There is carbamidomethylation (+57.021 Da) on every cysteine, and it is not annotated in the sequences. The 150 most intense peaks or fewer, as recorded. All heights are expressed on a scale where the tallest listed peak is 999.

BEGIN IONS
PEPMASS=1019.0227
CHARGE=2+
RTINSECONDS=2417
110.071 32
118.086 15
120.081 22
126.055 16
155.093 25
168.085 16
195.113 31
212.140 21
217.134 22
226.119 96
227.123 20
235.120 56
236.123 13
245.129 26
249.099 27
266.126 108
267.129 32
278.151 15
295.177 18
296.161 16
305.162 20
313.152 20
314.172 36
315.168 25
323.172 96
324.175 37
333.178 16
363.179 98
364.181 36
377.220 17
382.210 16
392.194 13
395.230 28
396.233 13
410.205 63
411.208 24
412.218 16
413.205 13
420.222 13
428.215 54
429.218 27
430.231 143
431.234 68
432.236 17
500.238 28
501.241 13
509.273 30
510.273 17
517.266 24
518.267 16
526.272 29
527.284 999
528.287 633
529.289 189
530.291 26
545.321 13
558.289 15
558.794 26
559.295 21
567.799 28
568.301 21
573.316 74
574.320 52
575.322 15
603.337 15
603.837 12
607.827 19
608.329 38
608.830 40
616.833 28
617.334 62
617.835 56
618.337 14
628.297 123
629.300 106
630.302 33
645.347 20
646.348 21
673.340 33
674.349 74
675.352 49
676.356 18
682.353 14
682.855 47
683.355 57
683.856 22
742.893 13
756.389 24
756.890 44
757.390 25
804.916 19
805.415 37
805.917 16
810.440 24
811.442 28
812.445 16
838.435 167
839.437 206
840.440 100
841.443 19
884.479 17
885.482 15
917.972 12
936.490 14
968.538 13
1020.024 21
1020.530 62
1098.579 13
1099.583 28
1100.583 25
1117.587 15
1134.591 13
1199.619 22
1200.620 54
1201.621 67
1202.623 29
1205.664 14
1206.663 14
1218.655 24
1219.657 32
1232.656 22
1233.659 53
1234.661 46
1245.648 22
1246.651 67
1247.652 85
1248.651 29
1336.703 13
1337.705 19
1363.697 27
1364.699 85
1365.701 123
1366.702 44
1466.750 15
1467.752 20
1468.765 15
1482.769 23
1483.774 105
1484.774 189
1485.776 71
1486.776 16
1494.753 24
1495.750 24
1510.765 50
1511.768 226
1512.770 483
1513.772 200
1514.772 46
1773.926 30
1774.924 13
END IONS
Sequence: HQPHQPLPPTVMFPPQSV [0.99]
Modifications: none
Chemical formula: C94H141N25O24S
Intensity explained: 47%
Bond coverage: 11 of 17
Source protein: Beta-casein (CSN2, P02666)
Protein positions: 160-177
Organism: Bos taurus
Measured neutral mass: 2036.031 Da
Residues the ladder does not order: H1-Q2, P6-L7, P8-V11, Q16-S17
Annotated peaks: 118.086 [y1]; 333.178 [y3]; 430.231 [y4]; 527.284 [y5]; 674.349 [y6]; 1199.619 [y11]; 266.126 [b2]; 363.179 [b3]; 500.238 [b4]; 628.297 [b5]; 838.435 [b7]; 1232.656 [b11]; 616.833 [b11(2+)]; 1363.697 [b12]; 682.353 [b12(2+)]; 1510.765 [b13]; 315.168 [y3-H2O]; 412.218 [y4-H2O]; 413.205 [y4-NH3]; 509.273 [y5-H2O]; 249.099 [b2-NH3]; 558.289 [b10-H2O(2+)]; 607.827 [b11-H2O(2+)]; 810.440 [a7]; 1482.769 [a13]; 278.151 [PPT-H2O internal]; 296.161 [PPT internal]; 313.152 [PQS internal]; 323.172 [PPQ internal]; 395.230 [PPTV internal]; 410.205 [PPQS internal]; 429.218 [PTVM internal]; 526.272 [PPTVM internal]; 573.316 [PHQPL internal]; 673.340 [PPTVMF internal]; 110.071 [imm(H)]; 120.081 [imm(F)]; 267.129 [b2 M+1]; 324.175 [PPQ internal M+1]; 364.181 [b3 M+1]; 396.233 [PPTV internal M+1]; 411.208 [PPQS internal M+1]; 431.234 [y4 M+1]; 432.236 [y4 M+2]; 501.241 [b4 M+1]; 510.273 [y5-H2O M+1]; 528.287 [y5 M+1]; 529.289 [y5 M+2]; 530.291 [y5 M+3]; 574.320 [PHQPL internal M+1]; 575.322 [PHQPL internal M+2]; 675.352 [y6 M+1]; 676.356 [y6 M+2]

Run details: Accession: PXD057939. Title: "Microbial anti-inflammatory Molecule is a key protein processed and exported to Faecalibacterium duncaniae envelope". The sample analysed here came from Faecalibacterium duncaniae. The study characterises the localisation and processing of the anti-inflammatory protein MAM in Faecalibacterium duncaniae A2-165. Culture supernatant peptides were sampled across growth (6, 9, 18, 25 h; four replicate cultures), and envelope and cytoplasmic fractions and a LiCl surface extract were profiled by proteomics. Conditions of this sample: strain: A2-165; medium: BHIS-GAC (brain heart infusion, yeast extract, glucose, acetate, cysteine); material: culture supernatant; extract: Oasis HLB solid-phase extraction, 10 kDa filtrate (peptides); time: 25 h (late stationary phase). Note that the peptides were measured with no protease digestion. Spectra from Orbitrap Fusion Lumos, fragmentation method HCD.